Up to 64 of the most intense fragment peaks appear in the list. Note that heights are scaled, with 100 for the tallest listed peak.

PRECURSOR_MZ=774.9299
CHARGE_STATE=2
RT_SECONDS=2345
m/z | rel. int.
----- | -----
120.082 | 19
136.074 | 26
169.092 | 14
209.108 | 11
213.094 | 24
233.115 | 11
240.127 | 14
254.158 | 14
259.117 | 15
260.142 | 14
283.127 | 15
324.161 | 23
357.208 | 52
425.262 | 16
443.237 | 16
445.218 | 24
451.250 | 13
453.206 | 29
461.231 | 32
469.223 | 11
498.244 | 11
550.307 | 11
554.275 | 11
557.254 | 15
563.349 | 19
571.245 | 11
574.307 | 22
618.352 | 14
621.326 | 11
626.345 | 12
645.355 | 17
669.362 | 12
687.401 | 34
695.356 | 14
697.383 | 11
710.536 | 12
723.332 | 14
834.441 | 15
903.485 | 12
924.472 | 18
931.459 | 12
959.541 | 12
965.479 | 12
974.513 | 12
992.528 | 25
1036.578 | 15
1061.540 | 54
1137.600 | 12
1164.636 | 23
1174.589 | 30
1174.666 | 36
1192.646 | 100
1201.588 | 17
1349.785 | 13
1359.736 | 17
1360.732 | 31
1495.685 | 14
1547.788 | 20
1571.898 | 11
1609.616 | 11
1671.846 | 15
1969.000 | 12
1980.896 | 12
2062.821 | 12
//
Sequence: HPPELLFSASLPALG
Probability correct: 99%
Theoretical neutral mass: 1547.8348 Da
Error: +6.8 ppm
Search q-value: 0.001
Protein: Lysosomal alpha-mannosidase (MAN2B1, O00754)
Measured neutral mass: 1547.845 Da
Explained peaks: imm F = 120.08 | internal PPE = 324.16 | y(4)+ = 357.21 | b(4)+ = 461.23 | b(5)+ = 574.31 | b(12)++ = 645.36 | b(6)-H2O+ = 669.36 | b(6)+ = 687.40 | y(8)-H2O+ = 697.38 | b(7)+ = 834.44 | b(8)-H2O+ = 903.49 | b(9)-H2O+ = 974.51 | b(9)+ = 992.53 | b(10)-H2O+ = 1061.54 | a(11)+ = 1164.64 | b(11)-H2O+ = 1174.59 | b(11)+ = 1192.65 | b(13)+ = 1360.73

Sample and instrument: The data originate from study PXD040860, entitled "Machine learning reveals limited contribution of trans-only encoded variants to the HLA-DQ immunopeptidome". Organism of origin: Homo sapiens. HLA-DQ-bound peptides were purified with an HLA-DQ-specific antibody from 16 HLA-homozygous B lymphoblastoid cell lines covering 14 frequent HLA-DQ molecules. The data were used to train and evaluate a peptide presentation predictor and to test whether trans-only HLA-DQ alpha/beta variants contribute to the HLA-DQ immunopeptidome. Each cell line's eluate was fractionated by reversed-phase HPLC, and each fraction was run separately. Conditions of this sample: run type: fraction series; strain: IHW09013; material: HLA-homozygous B lymphoblastoid cells; medium: RPMI with 15% fetal bovine serum and sodium pyruvate; extract: HLA-DQ-bound peptides (SPVL3 antibody affinity eluate); fraction: RP-HPLC fraction 26. No protease step here; the peptides were measured undigested. Instrument used: TripleTOF 5600.